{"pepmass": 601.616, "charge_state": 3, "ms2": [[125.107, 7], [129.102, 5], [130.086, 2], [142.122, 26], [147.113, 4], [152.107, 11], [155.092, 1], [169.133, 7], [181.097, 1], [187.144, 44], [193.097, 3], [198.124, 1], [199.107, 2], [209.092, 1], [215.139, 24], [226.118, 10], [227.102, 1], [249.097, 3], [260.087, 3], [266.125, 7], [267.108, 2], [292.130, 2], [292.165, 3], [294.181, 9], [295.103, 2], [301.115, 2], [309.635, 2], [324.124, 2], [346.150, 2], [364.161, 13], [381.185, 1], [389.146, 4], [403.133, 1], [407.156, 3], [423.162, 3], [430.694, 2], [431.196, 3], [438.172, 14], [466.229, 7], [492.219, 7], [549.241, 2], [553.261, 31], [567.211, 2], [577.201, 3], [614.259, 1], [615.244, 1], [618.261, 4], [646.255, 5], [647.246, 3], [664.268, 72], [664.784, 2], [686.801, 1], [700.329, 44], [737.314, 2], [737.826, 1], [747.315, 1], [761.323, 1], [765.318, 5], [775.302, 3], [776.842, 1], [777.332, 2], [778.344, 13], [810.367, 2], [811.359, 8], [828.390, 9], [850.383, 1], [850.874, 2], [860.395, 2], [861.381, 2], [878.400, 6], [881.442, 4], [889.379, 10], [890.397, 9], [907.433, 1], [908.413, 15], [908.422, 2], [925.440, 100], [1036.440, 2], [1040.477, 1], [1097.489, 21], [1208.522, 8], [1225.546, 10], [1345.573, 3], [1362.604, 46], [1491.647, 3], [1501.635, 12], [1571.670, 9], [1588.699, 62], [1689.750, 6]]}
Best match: LTPEHQGDPQFSD(+57.02)FK
Match probability: 0.75
Competing matches: other [0.25]
Annotation: 129.10 is y1-H2O, 130.09 is y1-NH3, 147.11 is y1, 181.10 is internal-TP-H2O, 187.14 is a2, 198.12 is internal-PQ-CO, 199.11 is internal-TP, 209.09 is internal-PE-H2O, 215.14 is b2, 226.12 is internal-PQ, 227.10 is internal-PE, 249.10 is internal-EH-H2O, 260.09 is internal-SD(+57.02), 266.13 is internal-HQ, 267.11 is internal-EH, 294.18 is y2, 301.12 is internal-QGD, 346.15 is internal-PEH-H2O, 364.16 is internal-PEH, 389.15 is internal-FSD(+57.02)-H2O, 407.16 is internal-FSD(+57.02), 430.69 is b8-H2O^2, 438.17 is internal-HQGD, 466.23 is y3, 492.22 is internal-PEHQ, 549.24 is internal-PEHQG, 553.26 is y4, 664.27 is internal-PEHQGD, 700.33 is y5, 811.36 is y6-NH3, 828.39 is y6, 860.40 is b8-H2O, 878.40 is b8, 907.43 is y7-H2O, 908.41 is y7-NH3, 925.44 is y7, 1097.49 is y9, 1208.52 is y10-NH3, 1225.55 is y10, 1345.57 is y11-NH3, 1362.60 is y11, 1491.65 is y12, 1571.67 is y13-NH3, 1588.70 is y13, 1689.75 is y14

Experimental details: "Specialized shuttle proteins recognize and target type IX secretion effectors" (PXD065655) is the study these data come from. Derived from Flavobacterium johnsoniae. Sample details: strain: CJ1827 (streptomycin-resistant derivative of ATCC 17061); material: cell lysate; medium: Casitone Yeast Extract (CYE); extract: anti-GFP co-immunoprecipitation after DSSO cross-linking. Digested with trypsin. For these measurements the instrument was Q Exactive Plus. Multiply charged fragments may be listed at their singly charged m/z, since the data were charge-deconvoluted.